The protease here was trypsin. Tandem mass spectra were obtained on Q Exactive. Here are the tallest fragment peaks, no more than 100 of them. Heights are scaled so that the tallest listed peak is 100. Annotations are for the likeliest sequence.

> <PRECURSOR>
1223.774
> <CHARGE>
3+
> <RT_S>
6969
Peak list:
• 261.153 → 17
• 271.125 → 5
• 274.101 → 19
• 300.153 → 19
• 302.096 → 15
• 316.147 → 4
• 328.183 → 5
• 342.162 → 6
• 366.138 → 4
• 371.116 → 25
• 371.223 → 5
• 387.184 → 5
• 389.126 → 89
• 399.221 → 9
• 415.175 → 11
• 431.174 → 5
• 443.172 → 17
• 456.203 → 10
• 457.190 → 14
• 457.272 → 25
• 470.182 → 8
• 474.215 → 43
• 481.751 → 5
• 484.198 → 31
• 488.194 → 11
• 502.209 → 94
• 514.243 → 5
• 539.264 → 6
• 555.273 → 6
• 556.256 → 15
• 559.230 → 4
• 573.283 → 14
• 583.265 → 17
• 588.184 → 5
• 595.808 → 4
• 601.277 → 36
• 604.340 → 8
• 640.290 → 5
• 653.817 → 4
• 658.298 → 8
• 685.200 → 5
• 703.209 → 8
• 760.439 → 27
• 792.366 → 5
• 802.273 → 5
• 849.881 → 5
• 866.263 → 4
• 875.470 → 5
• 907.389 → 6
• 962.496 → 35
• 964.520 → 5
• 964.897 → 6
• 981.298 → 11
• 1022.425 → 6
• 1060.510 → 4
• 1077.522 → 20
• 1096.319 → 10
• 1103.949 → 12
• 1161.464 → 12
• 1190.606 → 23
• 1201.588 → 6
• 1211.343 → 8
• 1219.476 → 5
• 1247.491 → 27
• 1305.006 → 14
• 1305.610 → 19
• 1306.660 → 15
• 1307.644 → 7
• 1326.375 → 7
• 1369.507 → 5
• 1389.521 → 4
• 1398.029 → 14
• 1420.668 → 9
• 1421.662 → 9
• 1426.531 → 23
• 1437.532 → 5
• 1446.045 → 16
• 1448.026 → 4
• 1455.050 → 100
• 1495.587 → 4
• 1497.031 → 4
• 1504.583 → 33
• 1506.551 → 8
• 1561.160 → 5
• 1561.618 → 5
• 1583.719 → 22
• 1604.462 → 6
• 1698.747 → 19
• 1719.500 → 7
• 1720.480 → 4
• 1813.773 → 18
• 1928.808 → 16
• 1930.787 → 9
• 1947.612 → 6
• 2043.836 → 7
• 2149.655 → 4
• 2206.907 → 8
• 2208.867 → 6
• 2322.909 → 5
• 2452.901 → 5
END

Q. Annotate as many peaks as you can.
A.
261.15 → y2
300.15 → int(ADL)
302.10 → int(DAD)
316.15 → int(IDS)
328.18 → int(DLV)
371.12 → b4-H3PO4
399.22 → int(ADLV)
431.17 → int(DIDS)
457.27 → y4
481.75 → y8++
484.20 → b5-H3PO4
539.26 → y9++
583.27 → b6-H3PO4
595.81 → y10++
604.34 → y5
640.29 → b7-H3PO4
760.44 → y6
792.37 → y13++
849.88 → y14++
875.47 → y7
907.39 → y15++
962.50 → y8
964.90 → y16++
1022.43 → y17++
1077.52 → y9
1190.61 → y10
1420.67 → y12
1421.66 → y12 13C
1583.72 → y13
1698.75 → y14
1813.77 → y15
1928.81 → y16
2043.84 → y17

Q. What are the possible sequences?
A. S(+79.97)DADLVGGGEDGDDY(+79.97)DDDDYDDIDSDRFPVNK
Est. probability: 99%
Lower-ranked matches: none in contention

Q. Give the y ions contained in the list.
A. y2, y4, y5, y6, y7, y8, y9, y10, y12, y13, y14, y15, y16 and y17.

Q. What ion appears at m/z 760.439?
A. The signal at m/z 760.439 is annotated y6: the last 6 residues (RFPVNK), charge 1+.

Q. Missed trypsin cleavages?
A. Yes; the enzyme missed 1, after R27.

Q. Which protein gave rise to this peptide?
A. Receptor-type tyrosine-protein phosphatase zeta (Ptprz1, Q62656, Rattus norvegicus), residues 1416 to 1447.